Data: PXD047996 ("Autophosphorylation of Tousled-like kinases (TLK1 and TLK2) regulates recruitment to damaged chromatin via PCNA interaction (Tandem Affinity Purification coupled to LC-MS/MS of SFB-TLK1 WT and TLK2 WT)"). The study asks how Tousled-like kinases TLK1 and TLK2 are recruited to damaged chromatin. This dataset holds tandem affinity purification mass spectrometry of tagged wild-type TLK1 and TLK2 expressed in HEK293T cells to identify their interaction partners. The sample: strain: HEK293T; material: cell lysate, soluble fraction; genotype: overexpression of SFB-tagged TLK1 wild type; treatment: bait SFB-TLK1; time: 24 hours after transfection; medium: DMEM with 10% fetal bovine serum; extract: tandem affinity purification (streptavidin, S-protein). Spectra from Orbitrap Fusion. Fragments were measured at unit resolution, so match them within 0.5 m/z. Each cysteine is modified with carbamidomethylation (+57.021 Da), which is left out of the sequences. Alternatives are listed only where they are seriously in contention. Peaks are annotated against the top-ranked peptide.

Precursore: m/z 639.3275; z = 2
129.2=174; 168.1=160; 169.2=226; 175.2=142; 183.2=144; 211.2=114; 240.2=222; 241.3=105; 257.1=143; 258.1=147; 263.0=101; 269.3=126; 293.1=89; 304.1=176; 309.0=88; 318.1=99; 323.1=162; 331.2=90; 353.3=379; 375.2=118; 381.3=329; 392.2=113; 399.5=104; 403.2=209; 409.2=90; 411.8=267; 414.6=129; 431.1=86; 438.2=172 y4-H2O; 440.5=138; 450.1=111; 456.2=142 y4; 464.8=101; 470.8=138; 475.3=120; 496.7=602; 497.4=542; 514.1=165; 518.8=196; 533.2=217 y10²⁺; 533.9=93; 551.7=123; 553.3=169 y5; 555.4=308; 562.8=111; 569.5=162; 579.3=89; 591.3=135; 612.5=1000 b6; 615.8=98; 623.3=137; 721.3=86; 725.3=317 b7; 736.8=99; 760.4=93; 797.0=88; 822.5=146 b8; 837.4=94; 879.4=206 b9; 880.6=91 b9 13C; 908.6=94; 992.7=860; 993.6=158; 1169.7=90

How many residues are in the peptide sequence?
12 amino acid residues.

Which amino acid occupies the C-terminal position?
Lysine [K].

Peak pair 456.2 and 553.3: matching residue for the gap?
Here the gap is 97.1, a match for proline (P) with its residue mass of 97.1.

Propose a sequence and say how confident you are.
  VLAQAELPGT[Phospho]AK	85%
  anything else	15%

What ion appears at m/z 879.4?
Peak at m/z 879.4, assigned b9: the first 9 residues (VLAQAELPG), charge 1+.

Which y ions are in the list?
y4, y5 and y10.

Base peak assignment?
m/z: 612.5 | Ion: b6 | Description: the first 6 residues (VLAQAE), charge 1+

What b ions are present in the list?
b6, b7, b8 and b9.